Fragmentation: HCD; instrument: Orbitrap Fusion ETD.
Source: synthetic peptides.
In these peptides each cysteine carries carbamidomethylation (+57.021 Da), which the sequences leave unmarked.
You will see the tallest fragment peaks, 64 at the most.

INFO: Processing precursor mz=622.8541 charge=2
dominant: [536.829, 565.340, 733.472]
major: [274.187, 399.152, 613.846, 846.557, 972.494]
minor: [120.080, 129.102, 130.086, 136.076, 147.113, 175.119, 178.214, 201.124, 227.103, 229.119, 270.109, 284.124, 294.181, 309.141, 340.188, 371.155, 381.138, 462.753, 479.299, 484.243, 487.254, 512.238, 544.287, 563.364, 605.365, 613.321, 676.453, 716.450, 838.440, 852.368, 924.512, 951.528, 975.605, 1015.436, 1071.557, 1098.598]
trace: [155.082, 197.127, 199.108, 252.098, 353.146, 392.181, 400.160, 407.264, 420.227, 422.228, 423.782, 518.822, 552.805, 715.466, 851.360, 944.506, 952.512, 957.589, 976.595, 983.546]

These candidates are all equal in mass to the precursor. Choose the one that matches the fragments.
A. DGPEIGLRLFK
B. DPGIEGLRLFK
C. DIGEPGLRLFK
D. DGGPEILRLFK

A - DGPEIGLRLFK.

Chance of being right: 99%
Matched peaks:
565.340 → y10++
733.472 → y6+
536.829 → y9++
846.557 → y7+
399.152 → b4+
613.846 → parent-H2O++
147.113 → y1+
227.103 → internal PE
975.605 → y8+
129.102 → y1-H2O+
381.138 → b4-H2O+
1098.598 → b10+
951.528 → b9+
294.181 → y2+
284.124 → internal GPE
563.364 → y4+
270.109 → b3+
120.080 → imm F
479.299 → y8-H2O++
484.243 → a5+
676.453 → y5+
512.238 → b5+
371.155 → a4+
716.450 → y6-NH3+
130.086 → y1-NH3+
838.440 → b8+
340.188 → internal PEI
423.782 → y7++
976.595 → y8+ isotope
400.160 → b4+ isotope
957.589 → y8-H2O+
252.098 → b3-H2O+
199.108 → internal PE-CO
155.082 → internal GP
407.264 → y3+